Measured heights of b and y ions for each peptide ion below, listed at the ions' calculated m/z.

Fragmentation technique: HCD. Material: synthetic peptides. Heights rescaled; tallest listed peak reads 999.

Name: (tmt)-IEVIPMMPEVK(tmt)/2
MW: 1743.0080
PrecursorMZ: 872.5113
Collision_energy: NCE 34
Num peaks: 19
343.254 290 b1+
376.276 360 y1+
472.297 629 b2+
475.344 230 y2+
530.790 20 y7++
571.365 969 b3+
604.387 20 y3+
684.449 999 b4+
701.440 579 y4+
781.502 20 b5+
832.480 120 y5+
912.543 100 b6+
963.520 40 y6+
1043.583 100 b7+
1060.573 669 y7+
1173.657 90 y8+
1269.678 20 b9+
1272.726 30 y9+
1401.768 40 y10+

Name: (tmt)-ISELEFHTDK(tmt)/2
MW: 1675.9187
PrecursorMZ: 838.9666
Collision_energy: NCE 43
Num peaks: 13
343.254 360 b1+
376.276 999 y1+
430.286 320 b2+
491.303 170 y2+
559.329 809 b3+
592.350 310 y3+
672.413 360 b4+
729.409 150 y4+
801.456 619 b5+
876.478 120 y5+
948.524 190 b6+
1085.583 50 b7+
1301.657 50 b9+

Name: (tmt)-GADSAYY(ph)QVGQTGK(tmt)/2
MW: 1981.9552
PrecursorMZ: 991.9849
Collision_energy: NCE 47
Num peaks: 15
287.192 330 b1+
358.229 220 b2+
376.276 170 y1+
433.297 220 y2+
473.256 999 b3+
534.345 150 y3+
560.288 370 b4+
631.325 360 b5+
662.403 20 y4+
719.425 110 y5+
794.388 210 b6+
818.493 30 y6+
946.552 10 y7+
1037.418 40 b7+
1165.476 20 b8+